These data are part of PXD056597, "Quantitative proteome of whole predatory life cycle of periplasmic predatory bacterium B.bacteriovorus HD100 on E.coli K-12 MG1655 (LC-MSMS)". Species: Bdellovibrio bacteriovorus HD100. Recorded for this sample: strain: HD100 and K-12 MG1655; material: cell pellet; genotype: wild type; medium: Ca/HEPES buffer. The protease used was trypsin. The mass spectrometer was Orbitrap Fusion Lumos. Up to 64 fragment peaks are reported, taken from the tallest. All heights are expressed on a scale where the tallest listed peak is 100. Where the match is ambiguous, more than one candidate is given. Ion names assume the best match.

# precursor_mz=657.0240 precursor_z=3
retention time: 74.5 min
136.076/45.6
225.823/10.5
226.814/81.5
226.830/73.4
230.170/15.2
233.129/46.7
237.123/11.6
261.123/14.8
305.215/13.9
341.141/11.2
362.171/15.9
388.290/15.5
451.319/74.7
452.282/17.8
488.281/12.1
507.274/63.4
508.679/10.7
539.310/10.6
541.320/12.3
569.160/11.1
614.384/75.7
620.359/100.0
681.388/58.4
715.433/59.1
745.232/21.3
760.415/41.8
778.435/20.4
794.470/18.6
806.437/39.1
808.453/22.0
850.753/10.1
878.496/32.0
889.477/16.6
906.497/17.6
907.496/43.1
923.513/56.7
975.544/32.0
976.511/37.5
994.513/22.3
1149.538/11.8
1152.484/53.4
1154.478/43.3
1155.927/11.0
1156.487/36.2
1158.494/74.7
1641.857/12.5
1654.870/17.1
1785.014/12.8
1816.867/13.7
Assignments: 451.319 = y1; 614.384 = y2; 715.433 = y3; 878.496 = y4; 975.544 = y5; 488.281 = y5++; 507.274 = b2; 620.359 = b3; 806.437 = b4; 907.496 = b5; 994.513 = b6; 889.477 = b5-H2O; 976.511 = b6-H2O; 233.129 = int PY-CO; 261.123 = int PY; 362.171 = int PYT; 136.076 = immonium Y; 305.215 = whole tag
Top candidate: [+304.2071]-SDLWTSPYTYK[+304.2071], probability 99%
PTMs: a TMTpro tag on the N-terminus and a TMTpro tag on K11; Molecular formula: C80[13C]14H139N15[15N]4O26; Error: +0.6 ppm; Backbone bonds with an ion: 9 of 10; Protein: Uncharacterized protein (Bd3664, Q6MH90); Species: Bdellovibrio bacteriovorus; Observed mass: 1968.050 Da